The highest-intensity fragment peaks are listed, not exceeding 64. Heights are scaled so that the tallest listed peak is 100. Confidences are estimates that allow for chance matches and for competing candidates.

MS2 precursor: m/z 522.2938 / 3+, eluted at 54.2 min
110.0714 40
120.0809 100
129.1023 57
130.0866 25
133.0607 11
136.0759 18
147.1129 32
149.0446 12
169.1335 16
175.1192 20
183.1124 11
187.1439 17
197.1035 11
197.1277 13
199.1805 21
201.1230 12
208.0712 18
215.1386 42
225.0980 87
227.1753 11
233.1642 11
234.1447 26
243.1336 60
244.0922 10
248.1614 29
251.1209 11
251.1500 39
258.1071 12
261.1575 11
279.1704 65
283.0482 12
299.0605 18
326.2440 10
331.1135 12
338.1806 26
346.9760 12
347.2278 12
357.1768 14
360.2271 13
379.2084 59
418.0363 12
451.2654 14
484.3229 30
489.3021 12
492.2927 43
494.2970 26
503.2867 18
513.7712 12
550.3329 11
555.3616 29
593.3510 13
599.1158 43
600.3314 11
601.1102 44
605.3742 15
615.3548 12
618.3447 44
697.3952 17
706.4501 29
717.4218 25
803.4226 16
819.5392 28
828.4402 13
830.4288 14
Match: IHQLLDQVEQITK
Est. probability: 99%
Other candidates: -
Theoretical neutral mass: 1563.8621 Da; Explained intensity: 28%; Protein match: Transmembrane emp24 domain-containing protein eca (LOC412554, A0A7M7R5U1); Location: 148-160; Protein's organism: Apis mellifera; Residues the ladder does not order: I1-H2, D6-V8, Q10-I11
Matched peaks:
| m/z | ion |
|---|---|
| 147.1129 | y1 |
| 248.1614 | y2 |
| 489.3021 | y4 |
| 618.3447 | y5 |
| 251.1500 | b2 |
| 379.2084 | b3 |
| 492.2927 | b4 |
| 605.3742 | b5 |
| 129.1023 | y1-H2O |
| 130.0866 | y1-NH3 |
| 600.3314 | y5-H2O |
| 828.4402 | y7-NH3 |
| 357.1768 | internal LDQ |
| 110.0714 | H immonium |

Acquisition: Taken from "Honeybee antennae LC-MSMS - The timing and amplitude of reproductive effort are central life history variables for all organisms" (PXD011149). The analysed material came from Apis mellifera. Digestion protease: trypsin. The instrument was Q Exactive.